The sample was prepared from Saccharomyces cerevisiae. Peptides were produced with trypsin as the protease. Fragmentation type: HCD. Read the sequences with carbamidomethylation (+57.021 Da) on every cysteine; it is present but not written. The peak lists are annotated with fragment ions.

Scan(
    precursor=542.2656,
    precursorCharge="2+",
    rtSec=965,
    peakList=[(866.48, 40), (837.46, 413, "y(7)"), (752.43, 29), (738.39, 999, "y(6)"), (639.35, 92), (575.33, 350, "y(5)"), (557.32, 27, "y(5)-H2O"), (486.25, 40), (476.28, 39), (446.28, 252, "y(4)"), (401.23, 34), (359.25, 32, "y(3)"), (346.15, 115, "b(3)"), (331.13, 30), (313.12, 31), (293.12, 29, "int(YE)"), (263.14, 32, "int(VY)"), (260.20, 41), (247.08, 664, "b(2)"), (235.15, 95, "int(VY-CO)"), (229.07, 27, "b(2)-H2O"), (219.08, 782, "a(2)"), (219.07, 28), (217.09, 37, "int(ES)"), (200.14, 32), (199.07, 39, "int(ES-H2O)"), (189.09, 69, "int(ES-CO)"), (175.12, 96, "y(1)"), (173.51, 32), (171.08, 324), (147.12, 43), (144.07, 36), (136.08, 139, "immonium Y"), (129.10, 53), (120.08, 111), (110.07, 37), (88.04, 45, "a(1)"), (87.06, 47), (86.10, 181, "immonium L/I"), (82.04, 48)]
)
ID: DMVYESALR
Chance of being right: 99%
Competing matches: none found
PTMs: none | Molecular formula: C46H74N12O16S | Neutral mass: 1082.517 Da